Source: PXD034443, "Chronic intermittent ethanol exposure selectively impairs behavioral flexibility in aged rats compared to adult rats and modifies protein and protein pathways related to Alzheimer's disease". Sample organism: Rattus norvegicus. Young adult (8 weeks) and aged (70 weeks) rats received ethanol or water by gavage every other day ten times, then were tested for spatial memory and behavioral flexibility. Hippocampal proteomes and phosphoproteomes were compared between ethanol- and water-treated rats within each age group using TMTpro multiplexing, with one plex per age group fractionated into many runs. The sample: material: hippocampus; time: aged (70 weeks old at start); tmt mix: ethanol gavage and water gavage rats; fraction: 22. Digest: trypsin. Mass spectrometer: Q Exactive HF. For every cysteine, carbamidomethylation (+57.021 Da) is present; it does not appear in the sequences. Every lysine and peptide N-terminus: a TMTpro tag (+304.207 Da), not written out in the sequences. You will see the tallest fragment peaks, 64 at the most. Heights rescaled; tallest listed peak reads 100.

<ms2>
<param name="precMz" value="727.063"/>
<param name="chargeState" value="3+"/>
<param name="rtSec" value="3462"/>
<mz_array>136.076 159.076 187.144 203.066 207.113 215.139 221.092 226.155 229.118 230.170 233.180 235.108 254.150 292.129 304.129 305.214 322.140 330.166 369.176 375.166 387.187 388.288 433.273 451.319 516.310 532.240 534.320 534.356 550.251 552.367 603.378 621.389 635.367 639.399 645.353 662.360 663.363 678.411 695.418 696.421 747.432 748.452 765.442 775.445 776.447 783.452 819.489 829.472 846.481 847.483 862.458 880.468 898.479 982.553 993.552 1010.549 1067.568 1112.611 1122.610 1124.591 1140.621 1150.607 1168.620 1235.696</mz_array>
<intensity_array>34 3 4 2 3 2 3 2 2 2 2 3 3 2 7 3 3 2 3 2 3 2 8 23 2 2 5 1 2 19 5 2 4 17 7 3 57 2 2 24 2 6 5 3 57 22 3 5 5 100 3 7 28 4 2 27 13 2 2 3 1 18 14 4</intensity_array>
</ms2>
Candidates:
1. QTEIAYGTLDSGSTK (confidence 99%)
Formula: C82[13C]14H157N19[15N]4O33; Theoretical neutral mass: 2178.1665 Da; Intensity explained: 92%; Order taken from the database: none
Ion assignments: imm(Y) (136.076), int GT (159.076), int TL-CO (187.144), int DS (203.066), int AY-CO (207.113), int TL (215.139), int YG (221.092), int LD (229.118), int AY (235.108), int AYG (292.129), int YGT-H2O (304.129), tag ion (305.214), int YGT (322.140), int TLD (330.166), int GTLD (387.187), b1 (433.273), y1 (451.319), b2-H2O (516.310), b2 (534.320), y2-H2O (534.356), y2 (552.367), y3-H2O (621.389), a3 (635.367), y3 (639.399), b3-H2O (645.353), b3 (663.363), y4-H2O (678.411), y4 (696.421), a4 (748.452), y5-H2O (765.442), b4 (776.447), y5 (783.452), a5 (819.489), b5-H2O (829.472), b5 (847.483), y6-H2O (880.468), y6 (898.479), a6 (982.553), y7-H2O (993.552), b6 (1010.549), b7 (1067.568), y8 (1112.611), a8 (1140.621), b8-H2O (1150.607), b8 (1168.620)